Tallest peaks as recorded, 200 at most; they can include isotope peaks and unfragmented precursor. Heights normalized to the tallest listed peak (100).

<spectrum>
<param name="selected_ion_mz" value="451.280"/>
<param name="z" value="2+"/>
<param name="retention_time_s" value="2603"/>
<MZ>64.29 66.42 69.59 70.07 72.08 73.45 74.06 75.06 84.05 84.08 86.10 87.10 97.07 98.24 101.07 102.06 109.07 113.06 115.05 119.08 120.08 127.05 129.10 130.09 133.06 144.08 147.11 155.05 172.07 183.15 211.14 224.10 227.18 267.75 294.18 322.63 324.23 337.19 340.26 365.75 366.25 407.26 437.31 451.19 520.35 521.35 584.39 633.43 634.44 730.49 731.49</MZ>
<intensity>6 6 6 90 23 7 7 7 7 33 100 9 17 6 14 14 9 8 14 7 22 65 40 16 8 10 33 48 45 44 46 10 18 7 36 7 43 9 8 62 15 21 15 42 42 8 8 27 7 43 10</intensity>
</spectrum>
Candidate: GNPLLLFK
Confidence: 99%
PTMs: none
Chemical formula: C44H72N10O10
Calculated mass: 900.5433 Da
Intensity explained: 73%
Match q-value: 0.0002
Source protein: Peptide chain release factor 3 (prfC, B0MJJ9)
Residues: 501-508
Taxon: Anaerostipes caccae
Neutral mass: 900.545 Da
Labelled peaks: 70.07 imm P | 84.08 imm K-NH3 | 86.10 imm L/I | 87.10 imm L/I iso1 | 120.08 imm F | 129.10 y1-H2O | 130.09 y1-NH3 | 144.08 a2 | 147.11 y1 | 155.05 b2-NH3 | 172.07 b2 | 183.15 int PL-CO | 211.14 int PL | 227.18 int LL | 294.18 y2 | 324.23 int PLL | 340.26 int LLL | 365.75 y6++ | 407.26 y3 | 437.31 int PLLL | 520.35 y4 | 584.39 int PLLLF | 633.43 y5 | 634.44 y5 iso1 | 730.49 y6 | 731.49 y6 iso1

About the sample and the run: Organisms in this study: Anaerostipes caccae and Pseudoramibacter alactolyticus. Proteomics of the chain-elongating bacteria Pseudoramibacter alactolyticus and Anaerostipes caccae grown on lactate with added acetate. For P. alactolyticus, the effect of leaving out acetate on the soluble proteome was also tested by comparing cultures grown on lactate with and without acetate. Recorded for this sample: material: cells; time: mid-exponential phase. Proteins were cut into peptides with trypsin. Instrument and fragmentation method: Q Exactive, HCD.